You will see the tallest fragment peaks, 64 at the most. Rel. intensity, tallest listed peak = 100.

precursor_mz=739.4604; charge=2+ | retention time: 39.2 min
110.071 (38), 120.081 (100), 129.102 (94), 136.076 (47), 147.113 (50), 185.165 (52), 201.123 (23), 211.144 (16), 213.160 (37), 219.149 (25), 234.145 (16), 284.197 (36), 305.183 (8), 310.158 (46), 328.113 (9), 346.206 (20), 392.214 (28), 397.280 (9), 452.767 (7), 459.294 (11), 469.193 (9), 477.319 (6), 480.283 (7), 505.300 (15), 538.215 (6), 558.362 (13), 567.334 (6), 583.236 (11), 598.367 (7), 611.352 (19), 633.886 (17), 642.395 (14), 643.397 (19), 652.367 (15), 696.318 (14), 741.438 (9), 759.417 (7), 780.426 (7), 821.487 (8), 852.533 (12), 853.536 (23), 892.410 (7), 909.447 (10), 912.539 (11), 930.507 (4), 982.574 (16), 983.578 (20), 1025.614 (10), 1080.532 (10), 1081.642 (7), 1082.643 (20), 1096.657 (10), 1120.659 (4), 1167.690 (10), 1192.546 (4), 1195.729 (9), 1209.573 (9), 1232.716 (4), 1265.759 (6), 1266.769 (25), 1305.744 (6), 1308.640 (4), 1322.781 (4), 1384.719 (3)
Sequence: LVALVNKFIGYLK
Reliability: almost certain, 99%
PTMs: none
Formula: C73H120N16O16
Monoisotopic mass: 1476.9068 Da
Precursor mass error: -0.4 ppm
Backbone bonds with an ion: 6 of 12
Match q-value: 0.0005
Source protein: GTPase-activating protein and VPS9 domain-containing protein 1 (GAPVD1, Q14C86)
Organism: Homo sapiens
Observed mass: 1476.906 Da
Peak annotations: 147.113 [y1], 480.283 [y4], 982.574 [y8], 1081.642 [y9], 1265.759 [y11], 213.160 [b2], 284.197 [b3], 397.280 [b4], 129.102 [y1-H2O], 185.165 [a2], 120.081 [imm. F], 136.076 [imm. Y]

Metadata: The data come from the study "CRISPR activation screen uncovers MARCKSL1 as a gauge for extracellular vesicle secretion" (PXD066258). The origin of the sample is Homo sapiens. The proteins had been digested by trypsin. Fragmentation type: HCD.